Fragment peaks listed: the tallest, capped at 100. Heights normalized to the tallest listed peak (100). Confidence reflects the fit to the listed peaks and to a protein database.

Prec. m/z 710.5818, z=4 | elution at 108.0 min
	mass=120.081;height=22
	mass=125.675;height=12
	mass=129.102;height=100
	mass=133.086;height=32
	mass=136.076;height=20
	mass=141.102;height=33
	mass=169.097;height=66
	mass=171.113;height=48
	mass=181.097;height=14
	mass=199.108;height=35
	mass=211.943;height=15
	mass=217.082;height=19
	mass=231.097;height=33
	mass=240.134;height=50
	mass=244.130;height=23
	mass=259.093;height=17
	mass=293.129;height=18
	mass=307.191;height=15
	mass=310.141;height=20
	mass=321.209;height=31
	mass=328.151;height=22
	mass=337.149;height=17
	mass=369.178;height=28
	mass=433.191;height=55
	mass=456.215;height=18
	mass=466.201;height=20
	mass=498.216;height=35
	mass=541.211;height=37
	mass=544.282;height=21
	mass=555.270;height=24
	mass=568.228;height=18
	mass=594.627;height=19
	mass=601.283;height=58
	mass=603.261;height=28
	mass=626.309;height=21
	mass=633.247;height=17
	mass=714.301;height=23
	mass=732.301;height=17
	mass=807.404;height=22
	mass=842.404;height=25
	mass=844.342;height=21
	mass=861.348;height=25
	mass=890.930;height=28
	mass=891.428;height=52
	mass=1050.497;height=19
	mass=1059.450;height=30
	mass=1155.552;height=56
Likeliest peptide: EDKTEEEPTPAAEEKPEEAKPAPTES, 90%
Mods: none | Monoisotopic mass: 2838.2931 Da | Precursor mass error: +1.8 ppm | Protein match: 14-3-3 family protein (AFUA_6G06750, Q4WND4) | Location: 246-271 | Order taken from the database: E1-E5, P8-T9, A11-E13, E14-K15, P16-K20, P21-A22, P23-S26
Ion assignments: [(217.082, "a2"), (240.134, "int PAA"), (293.129, "b5-H2O++"), (310.141, "int EPT-H2O"), (328.151, "int EPT"), (369.178, "int PAAE"), (433.191, "y4"), (498.216, "int PAAEE"), (601.283, "y6"), (603.261, "b5"), (626.309, "int PAAEEK"), (714.301, "b13++"), (732.301, "b6"), (842.404, "y16++"), (861.348, "b7"), (890.930, "y17++"), (891.428, "y17++ isotope"), (1059.450, "b9"), (1155.552, "y11")]

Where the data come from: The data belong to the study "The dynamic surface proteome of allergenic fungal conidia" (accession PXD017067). Conditions of this sample: strain: CEA10; material: resting conidia. Proteolysis: trypsin. Source instrument: Q Exactive.